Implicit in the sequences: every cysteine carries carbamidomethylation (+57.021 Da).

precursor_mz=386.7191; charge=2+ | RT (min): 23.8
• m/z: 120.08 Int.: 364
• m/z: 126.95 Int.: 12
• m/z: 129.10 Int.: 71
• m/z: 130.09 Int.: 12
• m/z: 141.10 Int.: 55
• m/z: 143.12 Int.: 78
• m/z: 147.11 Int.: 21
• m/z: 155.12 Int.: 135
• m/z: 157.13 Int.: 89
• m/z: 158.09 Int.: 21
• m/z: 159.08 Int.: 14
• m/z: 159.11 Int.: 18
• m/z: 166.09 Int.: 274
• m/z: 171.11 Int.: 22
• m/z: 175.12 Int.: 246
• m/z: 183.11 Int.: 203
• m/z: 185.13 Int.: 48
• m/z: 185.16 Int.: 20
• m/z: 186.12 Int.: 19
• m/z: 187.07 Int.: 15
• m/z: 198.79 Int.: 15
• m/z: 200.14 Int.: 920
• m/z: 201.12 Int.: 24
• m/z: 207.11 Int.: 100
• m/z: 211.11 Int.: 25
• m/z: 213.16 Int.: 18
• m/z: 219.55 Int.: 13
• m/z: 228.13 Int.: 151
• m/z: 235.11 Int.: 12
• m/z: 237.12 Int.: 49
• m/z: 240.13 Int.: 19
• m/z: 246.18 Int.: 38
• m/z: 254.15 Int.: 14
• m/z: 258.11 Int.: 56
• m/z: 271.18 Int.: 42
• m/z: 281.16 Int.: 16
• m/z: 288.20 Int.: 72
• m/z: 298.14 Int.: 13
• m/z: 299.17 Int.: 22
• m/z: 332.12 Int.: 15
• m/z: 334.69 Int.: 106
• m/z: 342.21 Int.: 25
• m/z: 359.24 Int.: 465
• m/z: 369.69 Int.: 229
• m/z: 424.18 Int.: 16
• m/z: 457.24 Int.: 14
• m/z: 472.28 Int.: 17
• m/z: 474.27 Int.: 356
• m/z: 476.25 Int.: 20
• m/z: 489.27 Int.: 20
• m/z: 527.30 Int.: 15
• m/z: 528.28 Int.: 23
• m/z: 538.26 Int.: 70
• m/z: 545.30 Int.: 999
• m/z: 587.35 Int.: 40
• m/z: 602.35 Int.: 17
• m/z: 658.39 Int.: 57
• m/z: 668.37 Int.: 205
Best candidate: NLADALR (weak) or NIADALR (weak)
The I/L forms fit the peaks equally well.
Precursor neutral mass: 771.424 Da
Labelled peaks (top candidate): {"157.13": "int LA-CO", "158.09": "y1-NH3", "159.08": "int AD-CO", "175.12": "y1", "185.13": "int LA", "187.07": "int AD", "200.14": "a2", "211.11": "b2-NH3", "228.13": "b2", "258.11": "int ADA", "271.18": "a3", "281.16": "b3-H2O", "288.20": "y2", "299.17": "b3", "342.21": "y3-NH3", "359.24": "y3", "457.24": "y4-NH3", "474.27": "y4", "527.30": "y5-H2O", "528.28": "y5-NH3", "545.30": "y5", "658.39": "y6"}

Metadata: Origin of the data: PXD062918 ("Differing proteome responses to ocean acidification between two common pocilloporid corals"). Material from Stylophora pistillata was analysed. Conditions of this sample: material: whole body tissue; treatment: seawater pCO2 ~940 ppm; time: 62 days; medium: seawater at 28 C; method: Q Exactive HF, label-free. The peptides come from proteins digested with trypsin. The data were collected using HCD fragmentation.